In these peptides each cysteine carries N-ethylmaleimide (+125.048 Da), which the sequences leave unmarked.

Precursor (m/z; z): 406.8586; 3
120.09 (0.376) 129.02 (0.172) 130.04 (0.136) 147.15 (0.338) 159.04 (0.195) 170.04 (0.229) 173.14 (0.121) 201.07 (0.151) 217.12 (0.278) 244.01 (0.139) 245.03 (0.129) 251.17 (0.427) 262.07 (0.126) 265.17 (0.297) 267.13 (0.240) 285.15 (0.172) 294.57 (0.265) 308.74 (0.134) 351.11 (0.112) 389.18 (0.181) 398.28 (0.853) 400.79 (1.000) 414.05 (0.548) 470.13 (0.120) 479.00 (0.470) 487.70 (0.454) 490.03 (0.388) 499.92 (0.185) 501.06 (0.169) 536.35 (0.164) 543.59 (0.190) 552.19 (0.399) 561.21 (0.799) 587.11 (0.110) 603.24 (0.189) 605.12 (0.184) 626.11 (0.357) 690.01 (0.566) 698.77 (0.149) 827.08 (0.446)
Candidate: PFFHSLCDK (99%)
Matched intensity: 57%
Backbone bonds with an ion: 8 of 8
From protein: Thioredoxin (Txn, P10639)
Residues: 40-48
Protein's organism: Mus musculus
Observed mass: 1217.554 Da
Order not fixed by the main ion series: none
Annotated peaks:
120.09 (0.376)(F immonium) 129.02 (0.172)(y1-H2O) 130.04 (0.136)(unknown) 147.15 (0.338)(y1) 159.04 (0.195)(unknown) 170.04 (0.229)(unknown) 173.14 (0.121)(unknown) 201.07 (0.151)(unknown) 217.12 (0.278)(a2) 244.01 (0.139)(y2-H2O) 245.03 (0.129)(unknown) 251.17 (0.427)(unknown) 262.07 (0.126)(y2) 265.17 (0.297)(b4^2) 267.13 (0.240)(unknown) 285.15 (0.172)(unknown) 294.57 (0.265)(unknown) 308.74 (0.134)(b5^2) 351.11 (0.112)(unknown) 389.18 (0.181)(unknown) 398.28 (0.853)(unknown) 400.79 (1.000)(p-H2O^3) 414.05 (0.548)(y6^2) 470.13 (0.120)(b7-H2O^2) 479.00 (0.470)(b7^2) 487.70 (0.454)(y7^2) 490.03 (0.388)(y3) 499.92 (0.185)(unknown) 501.06 (0.169)(unknown) 536.35 (0.164)(unknown) 543.59 (0.190)(unknown) 552.19 (0.399)(unknown) 561.21 (0.799)(y8^2) 587.11 (0.110)(unknown) 603.24 (0.189)(y4) 605.12 (0.184)(unknown) 626.11 (0.357)(unknown) 690.01 (0.566)(y5) 698.77 (0.149)(unknown) 827.08 (0.446)(y6)

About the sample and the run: Protein digestion was performed with trypsin. Instrument = Orbitrap Fusion Lumos; fragmentation = HCD. Fragment m/z values are accurate only to about 0.5.